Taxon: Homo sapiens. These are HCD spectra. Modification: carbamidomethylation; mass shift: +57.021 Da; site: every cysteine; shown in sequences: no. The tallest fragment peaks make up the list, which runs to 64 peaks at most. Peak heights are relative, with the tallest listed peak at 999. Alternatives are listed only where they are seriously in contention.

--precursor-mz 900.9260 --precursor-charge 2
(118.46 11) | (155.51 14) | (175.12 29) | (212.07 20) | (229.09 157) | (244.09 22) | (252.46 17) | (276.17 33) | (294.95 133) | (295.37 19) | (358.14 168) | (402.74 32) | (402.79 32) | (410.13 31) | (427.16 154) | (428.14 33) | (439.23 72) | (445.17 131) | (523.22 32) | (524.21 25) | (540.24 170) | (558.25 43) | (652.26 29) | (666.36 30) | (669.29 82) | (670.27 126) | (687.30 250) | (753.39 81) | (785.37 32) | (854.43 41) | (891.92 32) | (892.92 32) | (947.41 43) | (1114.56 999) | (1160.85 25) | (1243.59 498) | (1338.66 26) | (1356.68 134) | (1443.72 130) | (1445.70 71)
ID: NNESIEPYTSNIYTR
How sure: secure, 99%
Mods: none
Molecular formula: C77H117N21O29
Monoisotopic mass: 1799.8326 Da
Cleavages seen: 11 of 14
Protein match: Ribonucleoside-diphosphate reductase large subunit (RRM1, P23921)
Residues: 613-627
Taxon: Homo sapiens
Neutral mass: 1799.837 Da
Peak annotations:
y1	175.12
b2-NH3	212.07
b2	229.09
internal NE	244.09
y2	276.17
b3	358.14
b4-H2O	427.16
b4-NH3	428.14
y3	439.23
b4	445.17
b5-H2O	540.24
b5	558.25
y5	666.36
b6-H2O	669.29
b6-NH3	670.27
b6	687.30
y6	753.39
y7	854.43
precursor-H2O^2	891.92
b8	947.41
y9	1114.56
y10	1243.59
y11-H2O	1338.66
y11	1356.68
y12	1443.72